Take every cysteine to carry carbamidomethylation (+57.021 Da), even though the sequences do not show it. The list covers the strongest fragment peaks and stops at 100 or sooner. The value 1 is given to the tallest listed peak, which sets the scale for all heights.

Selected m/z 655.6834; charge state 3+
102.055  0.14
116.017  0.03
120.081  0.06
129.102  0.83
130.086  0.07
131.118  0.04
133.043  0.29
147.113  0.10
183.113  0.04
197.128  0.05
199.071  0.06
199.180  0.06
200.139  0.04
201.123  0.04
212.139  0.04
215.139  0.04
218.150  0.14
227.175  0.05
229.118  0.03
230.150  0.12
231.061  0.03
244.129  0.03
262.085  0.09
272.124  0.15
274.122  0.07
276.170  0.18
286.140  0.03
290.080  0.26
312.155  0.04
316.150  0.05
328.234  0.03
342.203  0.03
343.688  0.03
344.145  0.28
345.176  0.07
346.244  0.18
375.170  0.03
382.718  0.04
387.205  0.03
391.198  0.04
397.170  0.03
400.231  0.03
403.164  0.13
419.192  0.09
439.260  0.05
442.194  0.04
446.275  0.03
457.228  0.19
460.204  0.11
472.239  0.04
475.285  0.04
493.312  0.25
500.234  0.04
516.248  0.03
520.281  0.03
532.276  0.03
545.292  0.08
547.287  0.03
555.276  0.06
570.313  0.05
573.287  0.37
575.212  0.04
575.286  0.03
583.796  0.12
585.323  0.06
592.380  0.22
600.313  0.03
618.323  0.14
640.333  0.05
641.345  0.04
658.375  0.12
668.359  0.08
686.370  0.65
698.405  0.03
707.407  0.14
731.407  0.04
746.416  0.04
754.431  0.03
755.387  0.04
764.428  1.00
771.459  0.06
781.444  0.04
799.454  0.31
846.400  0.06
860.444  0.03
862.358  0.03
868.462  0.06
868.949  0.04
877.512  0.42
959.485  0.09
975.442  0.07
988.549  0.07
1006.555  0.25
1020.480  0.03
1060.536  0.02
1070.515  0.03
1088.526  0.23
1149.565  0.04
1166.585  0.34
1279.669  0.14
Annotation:
mz,ion
147.113,y1+
218.150,y2+
346.244,y3+
493.312,y4+
592.380,y5+
707.407,y6+
764.428,y7+
382.718,y7++
877.512,y8+
439.260,y8++
1006.555,y9+
1166.585,y10+
583.796,y10++
1279.669,y11+
640.333,y11++
230.150,b2+
345.176,b3+
460.204,b4+
573.287,b5+
686.370,b6+
343.688,b6++
799.454,b7+
400.231,b7++
959.485,b8+
1088.526,b9+
129.102,y1-H2O+
130.086,y1-NH3+
200.139,y2-H2O+
201.123,y2-NH3+
328.234,y3-H2O+
746.416,y7-H2O+
988.549,y9-H2O+
1149.565,y10-NH3+
575.286,y10-NH3++
212.139,b2-H2O+
442.194,b4-H2O+
555.276,b5-H2O+
668.359,b6-H2O+
781.444,b7-H2O+
1070.515,b9-H2O+
545.292,a5+
658.375,a6+
771.459,a7+
1060.536,a9+
199.180,int. II-CO
227.175,int. II
229.118,int. DI
231.061,int. DD
244.129,int. KD
262.085,int. CE-CO
272.124,int. GDV
274.122,int. IC
276.170,int. FK
286.140,int. IGD
290.080,int. CE
342.203,int. DII
344.145,int. DDI
387.205,int. IIC
403.164,int. ICE
419.192,int. GDVF
446.275,int. VFKA
457.228,int. DDII
472.239,int. KDDI
516.248,int. IICE
102.055,imm. E
120.081,imm. F
133.043,imm. C(cam)
Candidate: TKDDIIICEIGDVFKAK
Certainty: very high, 99%
Competing matches: none
Modifications: only the fixed ones
Calculated monoisotopic mass: 1964.0289 Da
Intensity explained: 87%
Bond coverage: 15 of 16
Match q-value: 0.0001
Protein's organism: Homo sapiens
Precursor neutral mass: 1964.028 Da

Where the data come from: Sample source (organism): Homo sapiens. The peptides come from proteins digested with trypsin. Fragmentation by HCD; spectra measured on Q Exactive.